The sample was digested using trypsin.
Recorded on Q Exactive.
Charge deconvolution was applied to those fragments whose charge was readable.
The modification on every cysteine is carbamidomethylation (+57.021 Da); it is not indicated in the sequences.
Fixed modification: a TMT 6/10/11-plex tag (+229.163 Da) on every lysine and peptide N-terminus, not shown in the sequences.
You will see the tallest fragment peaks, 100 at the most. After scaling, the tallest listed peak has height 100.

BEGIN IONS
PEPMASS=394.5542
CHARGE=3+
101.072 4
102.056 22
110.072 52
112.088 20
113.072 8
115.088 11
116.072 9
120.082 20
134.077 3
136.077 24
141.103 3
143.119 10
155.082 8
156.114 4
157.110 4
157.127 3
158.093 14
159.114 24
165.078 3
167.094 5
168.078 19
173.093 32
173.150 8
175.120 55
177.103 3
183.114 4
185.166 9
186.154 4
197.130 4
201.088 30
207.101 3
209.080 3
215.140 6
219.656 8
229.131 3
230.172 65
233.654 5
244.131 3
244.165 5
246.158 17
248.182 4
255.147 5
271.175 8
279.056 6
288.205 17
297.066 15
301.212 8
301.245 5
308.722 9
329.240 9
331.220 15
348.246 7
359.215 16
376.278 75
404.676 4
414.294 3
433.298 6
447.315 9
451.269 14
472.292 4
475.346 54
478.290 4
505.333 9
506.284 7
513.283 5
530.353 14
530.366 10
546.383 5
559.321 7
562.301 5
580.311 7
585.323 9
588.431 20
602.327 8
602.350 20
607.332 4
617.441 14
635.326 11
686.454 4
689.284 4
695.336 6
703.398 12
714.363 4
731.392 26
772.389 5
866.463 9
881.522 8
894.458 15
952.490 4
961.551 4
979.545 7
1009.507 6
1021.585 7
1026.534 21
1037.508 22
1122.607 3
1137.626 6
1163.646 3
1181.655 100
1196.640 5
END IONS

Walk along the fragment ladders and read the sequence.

The precursor at m/z 394.5542 with charge 3+ has a neutral mass of 1180.641 Da.

y series read C-terminus first; origin at water plus a proton (19.018):
y1 175.120: +156.102 = R
y2 288.205: +113.085 = L/I
y3 451.269: +163.064 = Y
y4 580.311: +129.042 = E
y5 695.336: +115.025 = D
The whole peptide (MH+) lies 486.31 above the last y ion, matching a gap that fits R + T, after taking off the terminal +229.16 (order open)

The b ions, taken from the N-terminus, build up from a proton (1.007):
b1 331.220: +330.213 = T with the terminal +229.16
b3 602.350: +271.130 = a gap that fits D + R (order open)
b4 731.392: +129.042 = E
b5 894.458: +163.066 = Y
From the final b ion to the whole peptide (MH+ minus water): 269.18 = a gap that fits L/I + R (order open)

The complement of y 695.336 lies 156.10 from b 331.220: R

matched_peptide = TRDEYLR; calculated_mass = 1180.640 Da. These steps cannot tell L from I.

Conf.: 99%
Ions assigned: 1181.655 (prec), 230.172 (whole tag), 175.120 (y1), 731.392 (b4), 136.077 (immonium Y), 102.056 (immonium E), 112.088 (immonium R-17), 602.350 (b3), 288.205 (y2), 894.458 (b5), 331.220 (b1), 451.269 (y3), 158.093 (y1-17), 703.398 (a4), 585.323 (b3-17), 866.463 (a5), 271.175 (y2-17), 580.311 (y4), 695.336 (y5), 562.301 (y4-18), 244.165 (b2^2), 157.110 (y1-18), 714.363 (b4-17)